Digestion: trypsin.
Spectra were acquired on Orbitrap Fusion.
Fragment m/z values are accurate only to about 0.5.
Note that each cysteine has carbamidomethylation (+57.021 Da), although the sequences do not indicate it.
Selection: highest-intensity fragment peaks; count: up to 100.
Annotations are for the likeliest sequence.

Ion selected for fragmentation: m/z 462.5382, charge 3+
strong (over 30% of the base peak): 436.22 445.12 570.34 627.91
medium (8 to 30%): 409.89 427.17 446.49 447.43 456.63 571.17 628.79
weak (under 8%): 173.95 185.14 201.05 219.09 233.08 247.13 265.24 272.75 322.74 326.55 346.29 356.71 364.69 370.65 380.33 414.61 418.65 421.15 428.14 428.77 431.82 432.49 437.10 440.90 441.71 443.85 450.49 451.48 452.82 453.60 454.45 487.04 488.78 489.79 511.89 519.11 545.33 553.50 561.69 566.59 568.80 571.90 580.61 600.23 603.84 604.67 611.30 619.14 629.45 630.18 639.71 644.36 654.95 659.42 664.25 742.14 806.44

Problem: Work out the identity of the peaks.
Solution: 247.13 [b2], 322.74 [y5(2+)], 409.89 [b3], 445.12 [y7(2+)], 456.63 [prec-H2O(3+)], 488.78 [y8(2+)], 545.33 [y4], 570.34 [y9(2+)], 611.30 [b5], 627.91 [y10(2+)], 644.36 [y5]

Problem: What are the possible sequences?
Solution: MDYSNMVNFHK, confident

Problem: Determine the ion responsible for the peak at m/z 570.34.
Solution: mz=570.34; ion=y9(2+); description=the last 9 residues (YSNMVNFHK), charge 2+

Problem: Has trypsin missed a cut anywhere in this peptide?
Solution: No, none.

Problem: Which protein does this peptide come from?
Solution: Glucose-1-phosphate adenylyltransferase (glgC, A0AAC9QTF4), residues 133 to 143.